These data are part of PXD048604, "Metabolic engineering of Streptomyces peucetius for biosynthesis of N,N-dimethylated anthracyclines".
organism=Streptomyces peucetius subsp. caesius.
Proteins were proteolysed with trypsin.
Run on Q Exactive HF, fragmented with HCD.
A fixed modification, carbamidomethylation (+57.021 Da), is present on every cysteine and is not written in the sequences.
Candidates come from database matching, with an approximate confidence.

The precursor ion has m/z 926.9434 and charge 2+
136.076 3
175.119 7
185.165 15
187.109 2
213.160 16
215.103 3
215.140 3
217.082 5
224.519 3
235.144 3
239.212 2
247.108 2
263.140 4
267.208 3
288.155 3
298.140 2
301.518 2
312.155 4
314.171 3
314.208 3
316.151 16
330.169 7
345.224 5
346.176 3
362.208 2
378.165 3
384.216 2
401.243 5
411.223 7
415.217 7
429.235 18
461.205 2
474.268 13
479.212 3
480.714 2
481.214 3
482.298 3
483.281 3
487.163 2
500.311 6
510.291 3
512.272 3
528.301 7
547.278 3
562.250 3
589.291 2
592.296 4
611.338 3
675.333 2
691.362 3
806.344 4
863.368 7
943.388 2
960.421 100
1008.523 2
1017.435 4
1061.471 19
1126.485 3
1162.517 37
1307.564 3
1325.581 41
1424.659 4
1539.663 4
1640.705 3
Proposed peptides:
1) VLTDVYTTPGGCDEAVR | 99%
PTMs: only the fixed ones
Elemental formula: C78H125N21O29S
Intensity explained: 85%
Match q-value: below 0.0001
From protein: NUDIX hydrolase (OGH68_07670, A0ABY6I303)
Residues: 111-127
Organism: Streptomyces peucetius
Residues whose order the peaks leave open: V1-L2, G11-C12, A15-V16
Matched peaks:
y1	175.119
y3	345.224
y4	474.268
y5	589.291
y7	806.344
y8	863.368
y9	960.421
y9(2+)	480.714
y10	1061.471
y11	1162.517
y12	1325.581
y13	1424.659
y14	1539.663
b2	213.160
b3	314.208
b4	429.235
b5	528.301
b6	691.362
y9-NH3	943.388
y12-H2O	1307.564
b4-H2O	411.223
b5-H2O	510.291
a2	185.165
a4	401.243
a5	500.311
DV-CO internal	187.109
DV internal	215.103
LT internal	215.140
TD internal	217.082
VY-CO internal	235.144
VY internal	263.140
TDV-H2O internal	298.140
LTD-H2O internal	312.155
TDV internal	316.151
LTD internal	330.169
DVY internal	378.165
TDVY internal	479.212
PGGCD internal	487.163
Imm-Y	136.076
y9(2+) isotope	481.214